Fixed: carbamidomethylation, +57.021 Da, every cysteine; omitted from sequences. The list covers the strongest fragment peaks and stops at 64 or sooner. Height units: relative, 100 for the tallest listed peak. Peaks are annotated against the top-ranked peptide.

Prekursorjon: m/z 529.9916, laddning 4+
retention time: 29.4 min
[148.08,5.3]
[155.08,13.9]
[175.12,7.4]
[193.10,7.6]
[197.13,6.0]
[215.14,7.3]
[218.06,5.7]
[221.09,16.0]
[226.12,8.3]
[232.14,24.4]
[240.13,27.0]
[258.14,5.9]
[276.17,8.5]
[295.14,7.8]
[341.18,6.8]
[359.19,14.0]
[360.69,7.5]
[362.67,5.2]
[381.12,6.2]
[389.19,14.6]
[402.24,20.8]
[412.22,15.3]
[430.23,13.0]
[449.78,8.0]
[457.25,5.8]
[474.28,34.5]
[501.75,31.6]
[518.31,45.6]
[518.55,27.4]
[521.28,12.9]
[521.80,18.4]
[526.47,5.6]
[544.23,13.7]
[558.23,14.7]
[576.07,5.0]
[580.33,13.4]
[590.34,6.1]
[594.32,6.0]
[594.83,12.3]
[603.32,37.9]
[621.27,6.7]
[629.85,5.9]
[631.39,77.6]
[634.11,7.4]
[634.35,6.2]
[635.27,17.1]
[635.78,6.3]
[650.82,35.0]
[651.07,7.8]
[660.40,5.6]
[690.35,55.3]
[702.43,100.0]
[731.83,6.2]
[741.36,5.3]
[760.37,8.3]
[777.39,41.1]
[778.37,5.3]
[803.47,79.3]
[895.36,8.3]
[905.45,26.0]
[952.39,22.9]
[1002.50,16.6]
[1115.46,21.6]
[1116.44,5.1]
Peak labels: 175.12: y1; 232.14: y2; 474.28: y3; 603.32: y4; 690.35: y5; 777.39: y6; 389.19: y6++; 905.45: y8; 1002.50: y9; 501.75: y9++; 221.09: b2; 381.12: b3; 1115.46: b11; 558.23: b11++; 635.27: b13++; 457.25: y3-NH3; 193.10: a2; 226.12: int PGA
Best match: YGCEGPSHGGLPGASSEK(+114.04)GR
Confidence in the match: confident
Modifications: a diglycine remnant of ubiquitin on K18 | Elemental formula: C86H133N29O32S | Precursor mass error: -0.9 ppm | Matched intensity: 34% | Bond coverage: 11 of 19

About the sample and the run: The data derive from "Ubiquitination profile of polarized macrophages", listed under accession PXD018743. Material from Mus musculus was analysed. Experimental condition: material: macrophages; treatment: lipopolysaccharide; extract: K-ε-GG ubiquitin remnant peptide enrichment. Proteins were digested with trypsin. Acquisition details: instrument Q Exactive, fragmentation HCD.